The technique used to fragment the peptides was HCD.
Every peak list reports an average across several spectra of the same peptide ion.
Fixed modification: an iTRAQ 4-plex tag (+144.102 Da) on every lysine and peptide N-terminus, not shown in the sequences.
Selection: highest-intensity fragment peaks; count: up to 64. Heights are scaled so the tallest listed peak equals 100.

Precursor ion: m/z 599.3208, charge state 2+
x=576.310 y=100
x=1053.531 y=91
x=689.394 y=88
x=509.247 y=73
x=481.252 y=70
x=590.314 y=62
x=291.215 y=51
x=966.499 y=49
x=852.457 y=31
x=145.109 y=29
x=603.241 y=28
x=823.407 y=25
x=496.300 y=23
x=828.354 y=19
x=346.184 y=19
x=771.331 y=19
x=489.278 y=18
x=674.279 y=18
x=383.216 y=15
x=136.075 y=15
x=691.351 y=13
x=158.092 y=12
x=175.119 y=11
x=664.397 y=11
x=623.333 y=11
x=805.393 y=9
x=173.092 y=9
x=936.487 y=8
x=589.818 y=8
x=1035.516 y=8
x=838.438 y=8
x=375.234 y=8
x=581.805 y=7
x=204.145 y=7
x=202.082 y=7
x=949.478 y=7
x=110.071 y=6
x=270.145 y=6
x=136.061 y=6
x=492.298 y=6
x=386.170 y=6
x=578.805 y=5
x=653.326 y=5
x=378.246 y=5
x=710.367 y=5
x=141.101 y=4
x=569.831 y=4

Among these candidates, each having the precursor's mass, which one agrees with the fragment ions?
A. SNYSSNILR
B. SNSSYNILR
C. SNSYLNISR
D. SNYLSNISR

D: SNYLSNISR. Matched b and y ions per candidate: 6 for A, 5 for B, 9 for C and 11 for D.

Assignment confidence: confident, 99%
Marked peaks: 136.075: Imm-Y | 145.109: cleaved tag | 158.092: y1-NH3 | 175.119: y1 | 202.082: internal-SN | 204.145: a1 | 346.184: b2 | 375.234: y3 | 481.252: a3 | 489.278: y4 | 509.247: b3 | 576.310: y5 | 590.314: precursor-H2O++ | 689.394: y6 | 691.351: b5-H2O | 805.393: b6-H2O | 823.407: b6 | 852.457: y7 | 936.487: b7 | 949.478: y8-NH3 | 966.499: y8